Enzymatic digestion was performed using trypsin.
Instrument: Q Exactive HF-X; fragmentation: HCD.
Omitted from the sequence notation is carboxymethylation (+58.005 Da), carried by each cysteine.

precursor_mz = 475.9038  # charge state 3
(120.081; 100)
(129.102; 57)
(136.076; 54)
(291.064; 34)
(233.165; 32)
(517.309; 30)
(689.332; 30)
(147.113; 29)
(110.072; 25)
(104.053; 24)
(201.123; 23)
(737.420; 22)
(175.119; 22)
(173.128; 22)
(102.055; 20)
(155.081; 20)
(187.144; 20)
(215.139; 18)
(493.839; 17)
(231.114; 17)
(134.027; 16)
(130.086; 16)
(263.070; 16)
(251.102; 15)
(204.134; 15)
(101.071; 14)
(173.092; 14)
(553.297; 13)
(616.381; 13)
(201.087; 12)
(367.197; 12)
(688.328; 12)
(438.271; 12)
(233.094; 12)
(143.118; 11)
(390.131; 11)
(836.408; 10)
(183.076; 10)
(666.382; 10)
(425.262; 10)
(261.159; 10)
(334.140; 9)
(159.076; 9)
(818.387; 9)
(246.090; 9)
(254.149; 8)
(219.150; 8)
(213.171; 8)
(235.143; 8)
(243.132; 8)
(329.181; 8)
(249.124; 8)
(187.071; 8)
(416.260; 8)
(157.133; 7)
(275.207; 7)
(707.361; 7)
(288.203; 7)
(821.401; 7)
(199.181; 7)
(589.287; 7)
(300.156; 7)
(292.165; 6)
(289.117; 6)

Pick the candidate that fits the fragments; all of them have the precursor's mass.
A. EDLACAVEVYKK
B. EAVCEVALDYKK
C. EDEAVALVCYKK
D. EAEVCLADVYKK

Option B: EAVCEVALDYKK. b and y ions matched: 4 for A, 8 for B, 3 for C and 4 for D.

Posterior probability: 99%
Peak assignments:
147.113  y1 +K
275.207  y2 +K
438.271  y3 +Y
553.297  y4 +D
666.382  y5 +L
737.420  y6 +A
201.087  b2 +EA
300.156  b3 +V
129.102  y1-H2O
130.086  y1-NH3
183.076  b2-H2O
102.055  a1
173.092  a2
390.131  internal VCE
136.076  imm(Y)